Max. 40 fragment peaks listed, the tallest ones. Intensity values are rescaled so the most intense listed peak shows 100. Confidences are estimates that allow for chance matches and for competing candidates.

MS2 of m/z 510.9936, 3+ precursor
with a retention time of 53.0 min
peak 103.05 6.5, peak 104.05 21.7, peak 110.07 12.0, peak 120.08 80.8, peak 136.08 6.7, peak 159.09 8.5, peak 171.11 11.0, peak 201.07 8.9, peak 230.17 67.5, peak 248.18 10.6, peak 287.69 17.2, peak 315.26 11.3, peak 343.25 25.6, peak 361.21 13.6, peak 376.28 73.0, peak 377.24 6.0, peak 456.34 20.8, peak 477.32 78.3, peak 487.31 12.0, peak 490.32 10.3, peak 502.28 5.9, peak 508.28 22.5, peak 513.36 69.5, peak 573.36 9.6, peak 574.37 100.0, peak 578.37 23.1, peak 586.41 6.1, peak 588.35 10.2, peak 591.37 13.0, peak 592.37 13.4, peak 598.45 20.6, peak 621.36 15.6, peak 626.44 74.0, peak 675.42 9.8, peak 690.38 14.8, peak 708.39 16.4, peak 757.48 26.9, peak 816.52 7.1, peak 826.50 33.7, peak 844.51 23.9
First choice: [TMT6plex]-LLGLMSLPTK[TMT6plex]
P(correct): 0.99
Formula: C65[13C]8H129N13[15N]2O17S
Precursor mass error: -2.0 ppm
Cleavages seen: 9 of 9
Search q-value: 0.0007
Protein: Rabenosyn-5 (RBSN, Q9H1K0)
Residues: 370-379
Species: Homo sapiens
Observed mass: 1529.959 Da
Order taken from the database: none
Annotation: 376.28 -> y1 | 477.32 -> y2 | 574.37 -> y3 | 287.69 -> y3++ | 343.25 -> b1 | 456.34 -> b2 | 513.36 -> b3 | 626.44 -> b4 | 757.48 -> b5 | 844.51 -> b6 | 826.50 -> b6-H2O | 315.26 -> a1 | 598.45 -> a4 | 816.52 -> a6 | 171.11 -> internal LG | 104.05 -> imm(M) | 230.17 -> tag ion

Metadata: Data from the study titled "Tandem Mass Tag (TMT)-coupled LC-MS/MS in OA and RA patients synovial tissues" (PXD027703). Derived from Homo sapiens. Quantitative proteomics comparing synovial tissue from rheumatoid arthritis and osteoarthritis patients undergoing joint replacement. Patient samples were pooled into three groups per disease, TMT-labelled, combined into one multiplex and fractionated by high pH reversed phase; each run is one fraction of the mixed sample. Experimental condition: run type: fraction series; material: synovial tissue; mixed groups: rheumatoid arthritis pools and osteoarthritis pools; extract: high pH reversed-phase peptide fraction. enzyme=trypsin. Measured on Q Exactive (HCD).